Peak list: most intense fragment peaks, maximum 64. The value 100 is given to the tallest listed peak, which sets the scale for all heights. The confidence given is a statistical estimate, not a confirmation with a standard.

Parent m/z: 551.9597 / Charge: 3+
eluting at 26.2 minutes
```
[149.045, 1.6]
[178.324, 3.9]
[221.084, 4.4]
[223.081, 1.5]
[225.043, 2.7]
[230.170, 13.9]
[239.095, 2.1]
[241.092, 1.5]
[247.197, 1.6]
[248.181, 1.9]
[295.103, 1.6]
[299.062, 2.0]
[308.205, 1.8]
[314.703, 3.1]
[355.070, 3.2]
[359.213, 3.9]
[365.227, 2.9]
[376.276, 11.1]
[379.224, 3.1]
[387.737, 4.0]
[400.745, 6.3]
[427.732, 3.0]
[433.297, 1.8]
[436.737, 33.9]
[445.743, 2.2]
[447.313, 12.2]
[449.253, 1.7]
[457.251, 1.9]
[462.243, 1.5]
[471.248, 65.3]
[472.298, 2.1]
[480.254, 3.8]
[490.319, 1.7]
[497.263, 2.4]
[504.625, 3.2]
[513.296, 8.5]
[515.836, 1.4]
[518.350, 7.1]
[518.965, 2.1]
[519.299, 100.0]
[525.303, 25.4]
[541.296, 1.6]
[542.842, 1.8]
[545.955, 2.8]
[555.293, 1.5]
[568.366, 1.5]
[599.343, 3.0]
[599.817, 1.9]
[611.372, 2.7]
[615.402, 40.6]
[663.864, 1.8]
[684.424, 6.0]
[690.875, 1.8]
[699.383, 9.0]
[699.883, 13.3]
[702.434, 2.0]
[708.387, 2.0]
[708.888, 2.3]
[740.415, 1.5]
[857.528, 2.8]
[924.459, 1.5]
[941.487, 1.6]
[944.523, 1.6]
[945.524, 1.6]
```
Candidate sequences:
1. [TMT6plex]-ELREDS[Phospho]PAAK[TMT6plex] (confidence 99%)
Molecular formula: C62[13C]8H119N16[15N]2O25P
Calculated monoisotopic mass: 1652.8540 Da
Intensity explained: 69%
Cleavages seen: 9 of 9
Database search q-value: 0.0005
Taxon: Mus musculus
Order not shown by the fragments: none
Fragment matches:
- 519.30: precursor-H3PO4³⁺
- 471.25: b6-H3PO4²⁺
- 615.40: y4
- 436.74: b5²⁺
- 230.17: cleaved tag
- 447.31: y2
- 376.28: y1
- 518.35: y3
- 684.42: y5-H3PO4
- 359.21: b1
- 314.70: b3²⁺
- 379.22: b4²⁺
- 599.34: y9-H3PO4²⁺
- 427.73: b5-H2O²⁺
- 545.96: precursor-H2O³⁺
- 611.37: b3-NH3
- 472.30: b2
- 308.21: y4²⁺
- 941.49: b6-H3PO4
- 740.42: b4-NH3
- 555.29: b8-H3PO4²⁺

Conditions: Sample source (organism): Mus musculus. Recorded for this sample: strain: C57BL/6J; material: quadriceps muscle; extract: TiO2 phosphopeptide enrichment (acetyl-lysine flow-through); sex: male; mixed groups: young, aged, aged + Corylin, pooled reference. Enzymatic digestion was performed using trypsin. Acquisition was done on Orbitrap Fusion Lumos.